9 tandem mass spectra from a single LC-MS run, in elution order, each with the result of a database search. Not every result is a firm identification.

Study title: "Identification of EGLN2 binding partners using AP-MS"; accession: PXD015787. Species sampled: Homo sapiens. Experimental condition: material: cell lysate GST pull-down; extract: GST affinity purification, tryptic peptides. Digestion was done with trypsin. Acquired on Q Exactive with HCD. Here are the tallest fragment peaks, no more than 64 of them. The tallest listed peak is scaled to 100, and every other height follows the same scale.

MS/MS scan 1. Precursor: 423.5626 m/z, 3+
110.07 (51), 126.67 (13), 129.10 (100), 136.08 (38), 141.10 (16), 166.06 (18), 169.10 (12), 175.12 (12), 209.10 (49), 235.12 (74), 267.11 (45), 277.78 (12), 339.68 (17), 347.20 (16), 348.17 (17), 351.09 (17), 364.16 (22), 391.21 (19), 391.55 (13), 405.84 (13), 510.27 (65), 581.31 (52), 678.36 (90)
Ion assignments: 110.07 -> Imm-H, 136.08 -> Imm-Y, 141.10 -> int. PA-CO, 169.10 -> int. PA, 175.12 -> y(1), 235.12 -> b(2), 267.11 -> int. HE, 339.68 -> y(6)++, 347.20 -> y(3), 364.16 -> b(3), 391.21 -> y(10)+++, 510.27 -> y(4), 581.31 -> y(5), 678.36 -> y(6)
Peptide call: PHEVKPAYATR
ID confidence: near certain
Modified residues: none; Elemental formula: C57H89N17O16; Monoisotopic mass: 1267.6673 Da; Bonds covered: 8 of 10; Residues the ladder does not order: V4-K5, A9-T10

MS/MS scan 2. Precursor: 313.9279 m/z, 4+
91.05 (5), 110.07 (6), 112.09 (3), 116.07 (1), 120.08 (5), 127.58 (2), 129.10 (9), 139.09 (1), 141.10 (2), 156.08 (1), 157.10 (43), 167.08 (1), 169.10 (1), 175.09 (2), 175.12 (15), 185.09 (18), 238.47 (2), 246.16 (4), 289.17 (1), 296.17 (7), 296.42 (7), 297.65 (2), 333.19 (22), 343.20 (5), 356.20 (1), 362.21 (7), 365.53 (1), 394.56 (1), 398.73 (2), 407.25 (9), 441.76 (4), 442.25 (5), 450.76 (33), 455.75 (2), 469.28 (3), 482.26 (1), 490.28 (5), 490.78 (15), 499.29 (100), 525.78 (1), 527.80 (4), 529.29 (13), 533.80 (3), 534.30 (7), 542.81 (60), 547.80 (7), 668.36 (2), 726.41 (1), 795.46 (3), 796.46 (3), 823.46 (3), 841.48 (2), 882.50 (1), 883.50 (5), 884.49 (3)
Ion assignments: 112.09 -> Imm-R-NH3, 141.10 -> a(2), 157.10 -> int. PS-CO, 167.08 -> int. PS-H2O, 169.10 -> b(2), 175.12 -> y(1), 185.09 -> int. PS, 246.16 -> y(2), 296.17 -> y(10)++++, 296.42 -> y(10)++++ M+1, 333.19 -> y(8)+++, 343.20 -> y(5)++, 362.21 -> y(9)+++, 394.56 -> y(10)+++, 398.73 -> y(6)-NH3++, 407.25 -> y(6)++, 441.76 -> y(7)-H2O++, 442.25 -> y(7)-NH3++, 450.76 -> y(7)++, 490.28 -> y(8)-H2O++, 490.78 -> y(8)-NH3++, 499.29 -> y(8)++, 529.29 -> y(4), 533.80 -> y(9)-H2O++, 534.30 -> y(9)-NH3++, 542.81 -> y(9)++, 668.36 -> y(5)-NH3, 796.46 -> y(6)-NH3, 882.50 -> y(7)-H2O
Peptide call: APSPSKRPWAR
ID confidence: near certain
Modified residues: none; Elemental formula: C56H89N19O14; Monoisotopic mass: 1251.6836 Da; Bonds covered: 9 of 10; Residues the ladder does not order: P8-W9

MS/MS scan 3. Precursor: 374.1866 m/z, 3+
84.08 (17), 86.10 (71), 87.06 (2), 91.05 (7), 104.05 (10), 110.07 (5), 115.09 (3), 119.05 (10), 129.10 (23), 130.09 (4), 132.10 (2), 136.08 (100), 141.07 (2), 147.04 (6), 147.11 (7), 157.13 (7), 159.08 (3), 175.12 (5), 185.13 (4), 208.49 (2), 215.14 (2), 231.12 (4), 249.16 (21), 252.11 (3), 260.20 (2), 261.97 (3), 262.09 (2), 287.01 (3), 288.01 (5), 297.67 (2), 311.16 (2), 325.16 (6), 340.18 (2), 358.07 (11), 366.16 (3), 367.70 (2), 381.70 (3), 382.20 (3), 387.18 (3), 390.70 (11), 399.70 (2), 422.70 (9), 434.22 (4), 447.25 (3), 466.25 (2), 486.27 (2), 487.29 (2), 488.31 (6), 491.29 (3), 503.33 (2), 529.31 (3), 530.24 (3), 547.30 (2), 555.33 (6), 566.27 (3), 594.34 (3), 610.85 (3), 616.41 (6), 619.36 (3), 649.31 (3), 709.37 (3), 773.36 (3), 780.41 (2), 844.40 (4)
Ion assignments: 84.08 -> Imm-K-NH3, 86.10 -> Imm-L/I, 87.06 -> Imm-N, 104.05 -> Imm-M, 110.07 -> Imm-H, 132.10 -> y(1), 136.08 -> Imm-Y, 157.13 -> int. IA-CO, 185.13 -> int. IA, 215.14 -> y(2)-CH4SO, 249.16 -> a(2), 252.11 -> int. HN, 262.09 -> int. NM[Oxidation], 387.18 -> y(6)++, 390.70 -> y(7)-CH4SO++, 422.70 -> y(7)++, 530.24 -> y(4), 594.34 -> y(5)-CH4SO, 709.37 -> y(6)-CH4SO, 773.36 -> y(6), 780.41 -> y(7)-CH4SO, 844.40 -> y(7)
Peptide call: YIADKHNM[Oxidation]L
ID confidence: long shot

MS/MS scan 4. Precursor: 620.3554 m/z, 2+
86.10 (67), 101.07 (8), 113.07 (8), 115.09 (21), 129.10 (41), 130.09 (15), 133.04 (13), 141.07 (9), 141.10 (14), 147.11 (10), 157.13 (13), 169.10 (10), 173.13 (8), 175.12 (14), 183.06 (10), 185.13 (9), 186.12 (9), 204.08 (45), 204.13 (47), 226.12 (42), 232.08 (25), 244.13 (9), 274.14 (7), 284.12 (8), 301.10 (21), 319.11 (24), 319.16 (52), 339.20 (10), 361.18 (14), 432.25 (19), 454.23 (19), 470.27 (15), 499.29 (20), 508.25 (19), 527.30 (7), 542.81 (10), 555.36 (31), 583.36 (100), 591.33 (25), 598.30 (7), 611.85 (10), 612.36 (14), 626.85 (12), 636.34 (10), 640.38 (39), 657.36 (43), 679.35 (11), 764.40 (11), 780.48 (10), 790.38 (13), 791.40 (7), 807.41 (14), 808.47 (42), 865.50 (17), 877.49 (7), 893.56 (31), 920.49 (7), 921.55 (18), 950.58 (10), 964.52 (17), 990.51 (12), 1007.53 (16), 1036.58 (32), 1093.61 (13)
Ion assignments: 86.10 -> Imm-L/I, 101.07 -> Imm-Q, 129.10 -> y(1)-H2O, 130.09 -> y(1)-NH3, 147.11 -> y(1), 319.16 -> y(2), 339.20 -> int. IPQ, 432.25 -> y(3), 470.27 -> b(4), 555.36 -> a(5), 583.36 -> b(5), 611.85 -> p-NH3++, 657.36 -> y(5), 808.47 -> b(7), 893.56 -> a(8), 921.55 -> b(8), 1093.61 -> b(9)
Peptide call: RIEAIPQID[Carbamidomethyl]K
ID confidence: likely

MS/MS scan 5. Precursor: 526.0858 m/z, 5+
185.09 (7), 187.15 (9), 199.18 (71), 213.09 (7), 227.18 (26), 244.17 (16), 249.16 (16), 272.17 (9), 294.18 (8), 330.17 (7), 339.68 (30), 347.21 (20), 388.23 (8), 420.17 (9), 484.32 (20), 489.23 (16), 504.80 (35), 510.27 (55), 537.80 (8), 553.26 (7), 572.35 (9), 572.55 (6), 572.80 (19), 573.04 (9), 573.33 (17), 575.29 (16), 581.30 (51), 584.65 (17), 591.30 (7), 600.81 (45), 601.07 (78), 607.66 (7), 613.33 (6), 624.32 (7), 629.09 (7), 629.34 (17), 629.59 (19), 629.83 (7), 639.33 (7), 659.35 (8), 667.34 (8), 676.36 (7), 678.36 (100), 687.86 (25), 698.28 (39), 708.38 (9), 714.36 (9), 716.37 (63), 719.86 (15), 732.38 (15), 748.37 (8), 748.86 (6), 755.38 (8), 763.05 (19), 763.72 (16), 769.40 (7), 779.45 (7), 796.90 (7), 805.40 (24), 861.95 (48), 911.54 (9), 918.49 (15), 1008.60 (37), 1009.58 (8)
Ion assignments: 199.18 -> a(2), 227.18 -> b(2), 339.68 -> y(6)++, 347.21 -> y(3), 510.27 -> y(4), 581.30 -> y(5), 584.65 -> y(14)+++, 678.36 -> y(6), 763.05 -> y(18)+++
Peptide call: LLIFWSDRRNPHEVK[Carbamidomethyl]PAYATR
ID confidence: long shot
Alternatives: LLIFWSDRRNPH[Carbamidomethyl]EVKPAYATR (long shot); LLIFWSD[Carbamidomethyl]RRNPHEVKPAYATR (long shot); LLIFWSDRRNPHE[Carbamidomethyl]VKPAYATR (long shot)
The fragments leave the site open.

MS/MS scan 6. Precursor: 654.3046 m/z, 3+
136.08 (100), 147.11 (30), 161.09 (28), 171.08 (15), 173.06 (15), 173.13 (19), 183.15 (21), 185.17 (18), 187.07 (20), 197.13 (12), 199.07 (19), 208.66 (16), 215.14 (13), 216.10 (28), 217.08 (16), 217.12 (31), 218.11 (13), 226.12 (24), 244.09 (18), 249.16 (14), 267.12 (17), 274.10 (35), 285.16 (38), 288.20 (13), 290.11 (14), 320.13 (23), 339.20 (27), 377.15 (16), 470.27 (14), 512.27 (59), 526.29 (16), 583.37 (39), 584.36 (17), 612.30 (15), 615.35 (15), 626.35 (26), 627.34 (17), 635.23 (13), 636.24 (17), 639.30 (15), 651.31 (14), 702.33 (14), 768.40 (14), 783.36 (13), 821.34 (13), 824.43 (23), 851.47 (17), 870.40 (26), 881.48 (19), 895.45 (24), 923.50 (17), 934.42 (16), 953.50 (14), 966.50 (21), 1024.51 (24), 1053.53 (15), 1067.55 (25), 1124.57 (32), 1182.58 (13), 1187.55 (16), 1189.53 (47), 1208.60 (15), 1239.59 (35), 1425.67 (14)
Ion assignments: 161.09 -> y(2), 173.06 -> b(2), 218.11 -> y(3), 320.13 -> b(3), 377.15 -> b(4), 1189.53 -> b(12)
Peptide call: DGFGGQDGGELRPLQSEGAA
ID confidence: likely

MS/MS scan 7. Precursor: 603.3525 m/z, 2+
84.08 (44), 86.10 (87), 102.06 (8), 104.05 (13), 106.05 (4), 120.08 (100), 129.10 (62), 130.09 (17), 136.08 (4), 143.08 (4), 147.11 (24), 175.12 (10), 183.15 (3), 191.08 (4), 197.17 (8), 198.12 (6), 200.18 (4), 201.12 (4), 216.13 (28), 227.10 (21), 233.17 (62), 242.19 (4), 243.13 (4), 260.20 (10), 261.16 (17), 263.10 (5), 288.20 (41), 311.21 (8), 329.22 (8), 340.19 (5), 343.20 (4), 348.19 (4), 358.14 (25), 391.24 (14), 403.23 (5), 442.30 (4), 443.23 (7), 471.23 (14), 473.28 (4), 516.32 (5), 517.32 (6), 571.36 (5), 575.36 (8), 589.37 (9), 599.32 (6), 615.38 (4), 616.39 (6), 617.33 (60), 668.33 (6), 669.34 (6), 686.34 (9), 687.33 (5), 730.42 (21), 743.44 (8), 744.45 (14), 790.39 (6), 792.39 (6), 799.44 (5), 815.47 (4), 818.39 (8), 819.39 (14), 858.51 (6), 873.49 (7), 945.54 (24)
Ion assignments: 84.08 -> Imm-K-NH3, 86.10 -> Imm-L/I, 102.06 -> Imm-E, 104.05 -> Imm-M, 120.08 -> Imm-F, 129.10 -> y(1)-H2O, 130.09 -> y(1)-NH3, 147.11 -> y(1), 198.12 -> int. SK-H2O, 201.12 -> int. LS, 216.13 -> int. SK, 227.10 -> int. PE, 233.17 -> a(2), 242.19 -> y(2)-H2O, 260.20 -> y(2), 261.16 -> b(2), 311.21 -> int. LSK-H2O, 329.22 -> int. LSK, 340.19 -> int. LPE, 348.19 -> b(3), 358.14 -> int. PEM, 391.24 -> y(3), 442.30 -> int. LSKL, 471.23 -> int. LPEM, 473.28 -> y(8)++, 571.36 -> b(5)-H2O, 589.37 -> b(5), 599.32 -> y(5)-H2O, 617.33 -> y(5), 730.42 -> y(6), 815.47 -> b(7), 858.51 -> y(7), 945.54 -> y(8)
Peptide call: FLSKLPEMLK
ID confidence: near certain
Modified residues: none; Elemental formula: C57H96N12O14S; Monoisotopic mass: 1204.6890 Da; Bonds covered: 7 of 9; Residues the ladder does not order: F1-L2, P6-E7

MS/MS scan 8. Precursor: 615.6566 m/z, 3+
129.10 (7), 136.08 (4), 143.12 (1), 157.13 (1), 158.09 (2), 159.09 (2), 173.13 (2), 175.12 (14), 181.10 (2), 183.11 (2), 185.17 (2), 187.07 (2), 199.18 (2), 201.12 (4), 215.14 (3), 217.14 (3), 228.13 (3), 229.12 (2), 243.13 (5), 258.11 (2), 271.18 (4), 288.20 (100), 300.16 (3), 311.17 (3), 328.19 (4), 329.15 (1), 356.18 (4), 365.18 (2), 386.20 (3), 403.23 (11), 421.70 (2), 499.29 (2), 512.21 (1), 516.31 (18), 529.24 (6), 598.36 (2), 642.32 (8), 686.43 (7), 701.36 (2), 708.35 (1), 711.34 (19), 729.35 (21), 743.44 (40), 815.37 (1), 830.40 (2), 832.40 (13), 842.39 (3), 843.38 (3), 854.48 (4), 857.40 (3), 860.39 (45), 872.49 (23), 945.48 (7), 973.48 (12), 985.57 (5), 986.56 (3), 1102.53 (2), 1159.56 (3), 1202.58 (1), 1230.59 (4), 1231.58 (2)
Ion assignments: 158.09 -> y(1)-NH3, 173.13 -> int. IS-CO, 175.12 -> y(1), 183.11 -> int. IS-H2O, 187.07 -> int. EG, 201.12 -> int. IS, 215.14 -> int. EI-CO, 228.13 -> int. GAV, 229.12 -> int. LD, 243.13 -> int. EI, 258.11 -> int. EGA, 271.18 -> y(2)-NH3, 288.20 -> y(2), 300.16 -> int. LEG, 328.19 -> int. VLD, 356.18 -> b(6)-H2O++, 365.18 -> b(6)++, 386.20 -> y(3)-NH3, 403.23 -> y(3), 421.70 -> b(7)-H2O++, 499.29 -> y(4)-NH3, 512.21 -> b(4)-NH3, 516.31 -> y(4), 529.24 -> b(4), 598.36 -> y(5)-NH3, 642.32 -> b(5), 686.43 -> y(6), 701.36 -> a(6), 711.34 -> b(6)-H2O, 729.35 -> b(6), 743.44 -> y(7), 832.40 -> a(7), 842.39 -> b(7)-H2O, 854.48 -> y(8)-H2O, 860.39 -> b(7), 872.49 -> y(8), 945.48 -> a(8), 973.48 -> b(8), 985.57 -> y(9), 1102.53 -> b(9)
Peptide call: [Carbamyl]-ERAEISMLEGAVLDIR
ID confidence: very likely
Modified residues: carbamylation on the N-terminus; Elemental formula: C77H133N23O27S; Monoisotopic mass: 1843.9462 Da; Bonds covered: 11 of 15; Residues the ladder does not order: E1-E4, A11-V12

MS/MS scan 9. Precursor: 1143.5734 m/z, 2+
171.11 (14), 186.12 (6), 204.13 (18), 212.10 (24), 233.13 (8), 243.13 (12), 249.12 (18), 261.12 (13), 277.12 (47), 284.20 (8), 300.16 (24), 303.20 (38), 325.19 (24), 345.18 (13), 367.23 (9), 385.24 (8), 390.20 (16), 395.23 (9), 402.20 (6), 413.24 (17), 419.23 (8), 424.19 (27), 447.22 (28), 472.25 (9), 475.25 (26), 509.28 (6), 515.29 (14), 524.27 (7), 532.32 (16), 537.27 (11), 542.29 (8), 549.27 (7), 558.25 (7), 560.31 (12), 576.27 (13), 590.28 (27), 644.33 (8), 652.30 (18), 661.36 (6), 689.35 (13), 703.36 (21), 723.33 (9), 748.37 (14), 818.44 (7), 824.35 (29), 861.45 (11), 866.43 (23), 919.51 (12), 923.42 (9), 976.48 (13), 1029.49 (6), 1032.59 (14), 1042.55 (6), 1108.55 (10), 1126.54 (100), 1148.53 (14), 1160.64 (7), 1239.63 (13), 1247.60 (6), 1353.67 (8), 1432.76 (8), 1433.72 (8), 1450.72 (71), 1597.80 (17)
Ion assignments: no assignments
Peptide call: not identified